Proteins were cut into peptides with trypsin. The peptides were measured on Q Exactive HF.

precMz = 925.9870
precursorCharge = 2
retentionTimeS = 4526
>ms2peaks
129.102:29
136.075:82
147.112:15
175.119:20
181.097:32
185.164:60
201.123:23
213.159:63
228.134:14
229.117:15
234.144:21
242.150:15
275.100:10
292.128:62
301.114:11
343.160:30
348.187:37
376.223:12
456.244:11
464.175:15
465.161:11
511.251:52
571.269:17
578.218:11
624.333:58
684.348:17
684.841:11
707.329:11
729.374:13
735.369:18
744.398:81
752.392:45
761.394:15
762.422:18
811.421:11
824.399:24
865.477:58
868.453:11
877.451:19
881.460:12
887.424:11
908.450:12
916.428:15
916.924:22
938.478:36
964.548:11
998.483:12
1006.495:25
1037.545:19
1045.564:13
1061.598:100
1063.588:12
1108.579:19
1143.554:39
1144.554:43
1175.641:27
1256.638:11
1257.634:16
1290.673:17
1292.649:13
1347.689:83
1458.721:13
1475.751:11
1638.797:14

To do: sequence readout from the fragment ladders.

Neutral precursor mass: 1849.959 Da, from m/z 925.9870 at charge 2+.

y ladder, starting at 19.018 for water plus a proton, read from the C-terminus:
y1 147.112: +128.094 = K
y2 234.144: +87.032 = S
y3 348.187: +114.043 = N
y4 511.251: +163.064 = Y
y5 624.333: +113.082 = L/I
y6 752.392: +128.059 = Q
y7 865.477: +113.085 = L/I
y8 964.548: +99.071 = V
y9 1061.598: +97.050 = P
y10 1175.641: +114.043 = N
y11 1290.673: +115.032 = D
y12 1347.689: +57.016 = G
y13 1475.751: +128.062 = Q
y14 1638.797: +163.046 = Y
The last y ion falls 212.17 short of MH+, which corresponds to possibly L/I + V (order not shown)

The b-ion series, read from the N-terminus, with a start of 1.007 (one proton):
b2 213.159: +212.152 = possibly L/I + V (order not shown)
b3 376.223: +163.064 = Y
b ion 887.424: +511.201 = a stretch of undetermined residues

What the steps support is [gap 212.152]YQGDNPVLQLYNSK; they leave the rest open. Each L may be isoleucine.

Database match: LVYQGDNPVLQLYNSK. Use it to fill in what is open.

212.152 = LV (calculated 212.152)
Calculated mass 1849.957 Da; observed 1849.959 Da.

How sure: very high, 99%
Annotated peaks:
147.112,y1+
234.144,y2+
348.187,y3+
511.251,y4+
624.333,y5+
752.392,y6+
865.477,y7+
964.548,y8+
1061.598,y9+
1175.641,y10+
1290.673,y11+
1347.689,y12+
1475.751,y13+
1638.797,y14+
213.159,b2+
376.223,b3+
887.424,b8+
129.102,y1-H2O+
735.369,y6-NH3+
1458.721,y13-NH3+
729.374,y13-H2O++
185.164,a2+
242.150,int LQ
292.128,int YQ
301.114,int QGD
464.175,int YQGD
136.075,imm Y
Probable second peptide in the scan: SDFDQLHEDIQQAFR, 2+, precursor 924.93. Ions: y1+ 175.119, b4+ 465.161, y6+ 762.422, y7+ 877.451, y8+ 1006.495, y9+ 1143.554, y10+ 1256.638